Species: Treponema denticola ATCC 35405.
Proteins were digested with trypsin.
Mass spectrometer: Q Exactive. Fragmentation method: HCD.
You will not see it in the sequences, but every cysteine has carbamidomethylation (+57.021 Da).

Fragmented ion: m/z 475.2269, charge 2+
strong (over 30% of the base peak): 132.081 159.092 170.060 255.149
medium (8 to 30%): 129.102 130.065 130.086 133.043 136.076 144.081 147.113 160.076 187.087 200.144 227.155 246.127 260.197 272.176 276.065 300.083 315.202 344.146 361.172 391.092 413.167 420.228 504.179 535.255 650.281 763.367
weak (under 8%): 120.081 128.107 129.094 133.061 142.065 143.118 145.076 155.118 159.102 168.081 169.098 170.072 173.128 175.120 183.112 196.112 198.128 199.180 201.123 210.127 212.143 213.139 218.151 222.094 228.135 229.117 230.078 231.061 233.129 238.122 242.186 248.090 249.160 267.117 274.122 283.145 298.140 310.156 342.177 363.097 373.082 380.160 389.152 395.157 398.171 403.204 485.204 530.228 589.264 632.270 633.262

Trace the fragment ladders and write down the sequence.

The neutral mass calculated from the precursor m/z 475.2269 and charge 2+ is 948.439 Da.

y series | from C-terminus | start H2O + H+ (19.018):
y1 147.113: +128.095 = K
y2 260.197: +113.084 = L/I
y3 420.228: +160.031 = C(+57.02)
y4 535.255: +115.027 = D
y5 650.281: +115.026 = D
y6 763.367: +113.086 = L/I
Intact peptide (MH+) less the final y ion: 186.08 = W

Peptide: WLDDCIK | calculated mass: 948.438 Da. Telling L from I takes more than these masses.

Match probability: 0.99
Explained peaks:
129.102	y1-H2O+
130.086	y1-NH3+
133.043	immonium C(cam)
147.113	y1+
159.092	immonium W
242.186	y2-H2O+
260.197	y2+
272.176	a2+
344.146	internal LDD
389.152	internal DCI
391.092	internal DDC
403.204	y3-NH3+
420.228	y3+
504.179	internal LDDC
530.228	b4+
535.255	y4+
632.270	y5-H2O+
633.262	y5-NH3+
650.281	y5+
763.367	y6+